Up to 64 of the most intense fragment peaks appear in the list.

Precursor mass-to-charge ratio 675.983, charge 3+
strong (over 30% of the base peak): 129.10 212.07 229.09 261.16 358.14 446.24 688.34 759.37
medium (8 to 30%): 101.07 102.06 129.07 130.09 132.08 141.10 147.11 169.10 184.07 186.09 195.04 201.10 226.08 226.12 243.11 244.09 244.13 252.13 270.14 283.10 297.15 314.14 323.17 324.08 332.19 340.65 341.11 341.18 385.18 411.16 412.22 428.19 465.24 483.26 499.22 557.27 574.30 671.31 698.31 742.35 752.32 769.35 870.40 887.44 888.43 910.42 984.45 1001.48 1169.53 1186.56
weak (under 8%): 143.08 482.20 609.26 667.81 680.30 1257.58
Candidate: NNEPATAAAGQNQANQNANK
Certainty: very high, 99%
Intensity explained: 83%
Cleavages seen: 14 of 19
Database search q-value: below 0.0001
Neutral mass: 2024.927 Da
Peak annotations:
y1 +K: 147.11
y2 +N: 261.16
y3 +A: 332.19
y4 +N: 446.24
y5 +Q: 574.30
y6 +N: 688.34
y7 +A: 759.37
y8 +Q: 887.44
y9 +N: 1001.48
y11 +GQ: 1186.56
y12 +A: 1257.58
b2 +NN: 229.09
b3 +E: 358.14
b7: 698.31
b8 +A: 769.35
y1-H2O: 129.10
y1-NH3: 130.09
y2-NH3: 244.13
y5-NH3: 557.27
y6-NH3: 671.31
y7-NH3: 742.35
y8-NH3: 870.40
y9-NH3: 984.45
y11-NH3: 1169.53
b2-NH3: 212.07
b3-NH3: 341.11
b6-H2O: 609.26
b7-H2O: 680.30
b8-NH3: 752.32
a2: 201.10
internal AG: 129.07
internal PA-CO: 141.10
internal AA: 143.08
internal PA: 169.10
internal GQ: 186.09
internal NE-H2O: 226.08
internal QN: 243.11
internal NE: 244.09
internal PAT-H2O: 252.13
internal PAT: 270.14
internal NQA: 314.14
internal PATA: 341.18
internal GQNQ: 428.19
internal PATAAA: 483.26
imm(Q): 101.07
imm(E): 102.06

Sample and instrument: The biological material was derived from Drosophila melanogaster. Proteins were digested with trypsin. Instrument used: Q Exactive. Fragmentation used: HCD.